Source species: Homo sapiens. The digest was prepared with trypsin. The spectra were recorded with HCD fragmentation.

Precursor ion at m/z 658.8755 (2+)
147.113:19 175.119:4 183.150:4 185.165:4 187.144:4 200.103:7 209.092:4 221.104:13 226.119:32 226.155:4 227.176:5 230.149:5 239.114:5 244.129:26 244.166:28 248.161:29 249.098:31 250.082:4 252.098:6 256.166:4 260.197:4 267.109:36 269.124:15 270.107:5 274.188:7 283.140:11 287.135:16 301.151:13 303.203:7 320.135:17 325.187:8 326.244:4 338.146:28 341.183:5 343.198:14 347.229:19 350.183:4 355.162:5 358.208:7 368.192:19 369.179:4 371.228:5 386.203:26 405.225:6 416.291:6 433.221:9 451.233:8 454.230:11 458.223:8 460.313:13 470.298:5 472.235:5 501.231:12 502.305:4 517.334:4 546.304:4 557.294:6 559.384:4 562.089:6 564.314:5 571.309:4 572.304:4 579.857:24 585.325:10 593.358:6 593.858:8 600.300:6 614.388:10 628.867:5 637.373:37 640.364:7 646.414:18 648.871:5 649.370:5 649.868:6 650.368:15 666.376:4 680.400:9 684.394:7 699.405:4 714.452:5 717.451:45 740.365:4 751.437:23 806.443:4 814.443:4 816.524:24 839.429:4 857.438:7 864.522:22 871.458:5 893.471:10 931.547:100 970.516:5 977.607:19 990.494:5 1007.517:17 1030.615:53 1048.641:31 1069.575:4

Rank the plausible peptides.
1) [+43.0058]-DKVDVASVIVTK - 0.99

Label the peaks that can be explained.
931.547 = y9; 1030.615 = y10; 717.451 = y7; 248.161 = y2; 386.203 = b3; 816.524 = y8; 579.857 = y11++; 347.229 = y3; 147.113 = y1; 368.192 = b3-H2O; 646.414 = y6; 287.135 = b2; 269.124 = b2-H2O; 650.368 = parent-NH3++; 343.198 = internal-KVD; 460.313 = y4; 501.231 = b4; 358.208 = a3; 857.438 = b8; 649.868 = parent-H2O++; 600.300 = b5; 230.149 = y2-H2O; 371.228 = internal-ASVI; 270.107 = b2-NH3; 970.516 = b9; 559.384 = y5; 740.365 = b7-H2O; 369.179 = b3-NH3; 572.304 = a5; 839.429 = b8-H2O